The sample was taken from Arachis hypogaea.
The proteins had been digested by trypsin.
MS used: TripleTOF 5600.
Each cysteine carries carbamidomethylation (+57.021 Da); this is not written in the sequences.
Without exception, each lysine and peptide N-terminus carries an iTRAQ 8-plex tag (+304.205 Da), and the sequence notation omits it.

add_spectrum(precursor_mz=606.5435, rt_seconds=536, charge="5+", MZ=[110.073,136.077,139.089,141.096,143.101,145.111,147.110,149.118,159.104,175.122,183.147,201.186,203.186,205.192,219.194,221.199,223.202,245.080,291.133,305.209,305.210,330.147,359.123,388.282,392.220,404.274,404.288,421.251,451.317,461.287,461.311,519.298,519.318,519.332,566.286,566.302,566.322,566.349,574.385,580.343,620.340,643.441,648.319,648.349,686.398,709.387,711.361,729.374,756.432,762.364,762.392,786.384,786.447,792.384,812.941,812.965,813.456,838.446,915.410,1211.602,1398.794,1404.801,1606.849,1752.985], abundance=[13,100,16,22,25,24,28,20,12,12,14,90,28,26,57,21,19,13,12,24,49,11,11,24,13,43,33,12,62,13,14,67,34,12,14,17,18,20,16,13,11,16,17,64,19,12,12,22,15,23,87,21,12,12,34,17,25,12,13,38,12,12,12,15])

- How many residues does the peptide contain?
  The peptide is 15 residues long.

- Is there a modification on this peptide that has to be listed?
  No, nothing to report.

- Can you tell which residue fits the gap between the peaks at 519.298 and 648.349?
  The interval measures 129.051 and matches glutamate (E), residue mass 129.043.

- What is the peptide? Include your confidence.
  1. VDENPIKPEKQEEEK | 99%

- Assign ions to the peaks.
  451.317 → y1
838.446 → y4
1398.794 → y6
812.965 → y8^2
686.398 → y9^3
404.274 → b1
519.298 → b2
648.349 → b3
762.392 → b4
643.441 → int(PIK)
305.210 → whole tag

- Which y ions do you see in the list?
  y1, y4, y6, y8 and y9.

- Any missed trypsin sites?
  Cleavage did not occur after K10; the total is 1.

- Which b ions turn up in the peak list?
  b1, b2, b3 and b4.

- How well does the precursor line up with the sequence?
  Theoretical m/z = 606.5505, thus error = -11.6 ppm.